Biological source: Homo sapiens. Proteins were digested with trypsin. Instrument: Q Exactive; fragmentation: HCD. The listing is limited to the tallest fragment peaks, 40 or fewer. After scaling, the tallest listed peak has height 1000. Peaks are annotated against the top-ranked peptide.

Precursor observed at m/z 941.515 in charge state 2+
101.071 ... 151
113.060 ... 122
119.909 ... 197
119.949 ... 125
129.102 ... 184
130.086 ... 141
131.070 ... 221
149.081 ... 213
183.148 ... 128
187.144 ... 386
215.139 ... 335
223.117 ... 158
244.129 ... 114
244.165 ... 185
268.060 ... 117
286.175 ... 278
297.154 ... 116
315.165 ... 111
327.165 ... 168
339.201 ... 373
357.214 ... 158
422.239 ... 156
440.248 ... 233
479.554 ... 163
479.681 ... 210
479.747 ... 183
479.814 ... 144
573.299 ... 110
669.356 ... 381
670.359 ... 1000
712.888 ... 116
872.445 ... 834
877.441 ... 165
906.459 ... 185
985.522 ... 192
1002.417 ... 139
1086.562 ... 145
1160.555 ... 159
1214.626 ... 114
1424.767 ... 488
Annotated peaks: 101.071 [immonium Q], 129.102 [y1-H2O+], 130.086 [y1-NH3+], 187.144 [a2+], 215.139 [b2+], 244.129 [int(AAT)], 244.165 [y2+], 286.175 [b3+], 339.201 [b4-H2O+], 357.214 [b4+], 440.248 [b5-H2O+], 712.888 [y13++], 872.445 [y8+], 985.522 [y9+], 1086.562 [y10+], 1214.626 [y11+], 1424.767 [y13+]
Possible peptides:
- TIAATPIQTLPQSQSTPK [99%]
Monoisotopic mass: 1881.0207 Da | Cleavages seen: 9 of 17 | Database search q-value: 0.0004 | Organism: Homo sapiens | Residues the ladder does not order: T1-I2, P6-I7, P11-T16, P17-K18